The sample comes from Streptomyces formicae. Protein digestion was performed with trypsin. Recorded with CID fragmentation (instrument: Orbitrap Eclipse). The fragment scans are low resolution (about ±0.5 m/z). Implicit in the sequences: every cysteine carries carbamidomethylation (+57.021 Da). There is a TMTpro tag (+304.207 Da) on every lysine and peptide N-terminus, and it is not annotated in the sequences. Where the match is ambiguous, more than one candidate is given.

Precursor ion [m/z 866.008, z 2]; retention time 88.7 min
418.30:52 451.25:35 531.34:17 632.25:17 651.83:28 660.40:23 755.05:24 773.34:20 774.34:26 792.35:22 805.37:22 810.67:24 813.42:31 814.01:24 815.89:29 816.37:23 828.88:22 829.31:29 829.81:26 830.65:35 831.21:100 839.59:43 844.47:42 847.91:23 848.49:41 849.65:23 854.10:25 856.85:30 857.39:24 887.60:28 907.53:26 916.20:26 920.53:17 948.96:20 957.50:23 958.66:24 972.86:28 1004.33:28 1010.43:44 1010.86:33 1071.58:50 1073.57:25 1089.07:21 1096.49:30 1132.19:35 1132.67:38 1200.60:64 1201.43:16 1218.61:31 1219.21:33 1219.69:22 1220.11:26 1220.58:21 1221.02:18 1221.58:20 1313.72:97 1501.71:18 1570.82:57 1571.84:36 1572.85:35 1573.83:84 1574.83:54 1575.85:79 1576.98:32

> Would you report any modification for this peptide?
No, none.

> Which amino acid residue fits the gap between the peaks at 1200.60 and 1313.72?
Measured gap 113.12 versus residue mass 113.08: a match to leucine or isoleucine (L/I).

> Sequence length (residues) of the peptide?
Its length is 14 residues.

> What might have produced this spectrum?
1. LIENLAGNIAGVSR 99%

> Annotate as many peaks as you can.
773.34 is y8; 844.47 is y9; 957.50 is y10; 1071.58 is y11; 1200.60 is y12; 1313.72 is y13; 531.34 is b2; 660.40 is b3; 774.34 is b4; 887.60 is b5; 958.66 is b6; 418.30 is b1 or y4; 856.85 is parent-H2O++; 1201.43 is y12 isotope

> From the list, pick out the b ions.
b2, b3, b4, b5 and b6.

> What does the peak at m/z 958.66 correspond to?
m/z 958.66 is labelled b6, which refers to the first 6 residues (LIENLA), charge 1+.